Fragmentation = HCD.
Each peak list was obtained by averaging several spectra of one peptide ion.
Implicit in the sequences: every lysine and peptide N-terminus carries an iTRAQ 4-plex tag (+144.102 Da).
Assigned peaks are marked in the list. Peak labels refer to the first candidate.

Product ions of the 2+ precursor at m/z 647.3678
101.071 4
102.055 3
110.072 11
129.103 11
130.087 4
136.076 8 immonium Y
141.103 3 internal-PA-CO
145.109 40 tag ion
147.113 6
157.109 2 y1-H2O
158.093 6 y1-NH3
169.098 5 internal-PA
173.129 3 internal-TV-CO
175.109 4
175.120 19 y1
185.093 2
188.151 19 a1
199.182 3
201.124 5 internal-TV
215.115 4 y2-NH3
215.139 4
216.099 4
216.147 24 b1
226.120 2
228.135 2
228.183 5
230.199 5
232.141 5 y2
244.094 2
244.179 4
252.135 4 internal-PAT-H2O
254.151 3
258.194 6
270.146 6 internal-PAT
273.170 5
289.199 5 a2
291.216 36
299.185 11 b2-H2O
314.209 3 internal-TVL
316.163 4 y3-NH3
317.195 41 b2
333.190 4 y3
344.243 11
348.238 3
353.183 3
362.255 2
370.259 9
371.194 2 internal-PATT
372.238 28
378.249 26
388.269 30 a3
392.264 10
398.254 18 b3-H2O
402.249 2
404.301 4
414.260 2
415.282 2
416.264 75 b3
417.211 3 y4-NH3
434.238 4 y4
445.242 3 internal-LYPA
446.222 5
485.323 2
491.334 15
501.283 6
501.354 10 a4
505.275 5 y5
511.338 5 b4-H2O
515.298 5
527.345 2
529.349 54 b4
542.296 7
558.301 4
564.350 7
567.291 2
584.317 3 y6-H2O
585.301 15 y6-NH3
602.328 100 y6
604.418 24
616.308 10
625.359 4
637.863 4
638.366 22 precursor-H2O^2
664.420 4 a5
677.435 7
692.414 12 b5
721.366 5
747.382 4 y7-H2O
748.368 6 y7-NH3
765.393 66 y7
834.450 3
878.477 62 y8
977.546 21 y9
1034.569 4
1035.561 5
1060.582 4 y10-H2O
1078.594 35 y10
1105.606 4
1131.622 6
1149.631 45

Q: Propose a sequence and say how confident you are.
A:
* ATVLYPATTGR, 0.99

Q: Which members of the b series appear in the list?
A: b1, b2, b3, b4 and b5.

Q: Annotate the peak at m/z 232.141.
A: m/z 232.141: y2, the last 2 residues (GR), charge 1+.

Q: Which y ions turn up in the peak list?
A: y1, y2, y3, y4, y5, y6, y7, y8, y9 and y10.